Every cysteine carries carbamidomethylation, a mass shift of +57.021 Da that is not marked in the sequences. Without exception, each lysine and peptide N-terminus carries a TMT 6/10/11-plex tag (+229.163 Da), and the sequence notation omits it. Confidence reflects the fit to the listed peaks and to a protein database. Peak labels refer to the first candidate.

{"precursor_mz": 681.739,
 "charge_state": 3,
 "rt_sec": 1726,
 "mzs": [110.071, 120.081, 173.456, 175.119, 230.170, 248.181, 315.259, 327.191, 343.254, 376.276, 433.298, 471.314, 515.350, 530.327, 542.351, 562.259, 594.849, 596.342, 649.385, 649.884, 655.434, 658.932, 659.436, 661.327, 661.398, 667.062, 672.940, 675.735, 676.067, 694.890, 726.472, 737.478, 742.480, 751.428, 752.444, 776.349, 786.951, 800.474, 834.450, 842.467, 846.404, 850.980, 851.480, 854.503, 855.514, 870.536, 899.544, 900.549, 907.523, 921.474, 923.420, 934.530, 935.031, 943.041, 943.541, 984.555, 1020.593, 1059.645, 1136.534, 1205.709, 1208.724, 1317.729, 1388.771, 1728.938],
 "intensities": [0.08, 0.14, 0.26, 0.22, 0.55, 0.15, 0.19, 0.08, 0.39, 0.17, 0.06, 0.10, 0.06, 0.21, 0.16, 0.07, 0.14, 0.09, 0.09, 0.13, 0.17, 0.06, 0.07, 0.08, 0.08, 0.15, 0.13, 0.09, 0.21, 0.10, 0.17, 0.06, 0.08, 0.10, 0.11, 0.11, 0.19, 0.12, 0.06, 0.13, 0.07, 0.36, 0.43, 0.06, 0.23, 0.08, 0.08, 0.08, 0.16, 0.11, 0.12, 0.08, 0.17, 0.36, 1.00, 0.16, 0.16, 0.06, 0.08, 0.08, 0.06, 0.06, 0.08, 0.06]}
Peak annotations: y1 (175.119), y7 (1059.645), y7++ (530.327), y8++ (594.849), y9 (1317.729), y10 (1388.771), y10++ (694.890), y11++ (751.428), y12++ (786.951), y13++ (850.980), b1 (343.254), b2 (471.314), b3 (542.351), b4 (655.434), b5 (726.472), b6 (855.514), b7 (984.555), y2-NH3 (515.350), y4-NH3 (742.480), y5-NH3 (870.536), y13-NH3++ (842.467), a1 (315.259), p-H2O+++ (675.735), p-NH3+++ (676.067), intact tag (230.170), y13++ 13C (851.480)
Peptide call: IQALAEETAQNLKR
Confidence in the match: very high
Chemical formula: C83[13C]8H157N23[15N]2O27
Bonds covered: 8 of 13
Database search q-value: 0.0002
Measured neutral mass: 2042.195 Da

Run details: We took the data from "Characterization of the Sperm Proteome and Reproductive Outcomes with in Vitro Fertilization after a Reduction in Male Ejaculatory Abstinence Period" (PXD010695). Species sampled: Homo sapiens. Cleavage enzyme: trypsin. Mass spectrometer: Orbitrap Fusion. Fragmentation method: HCD.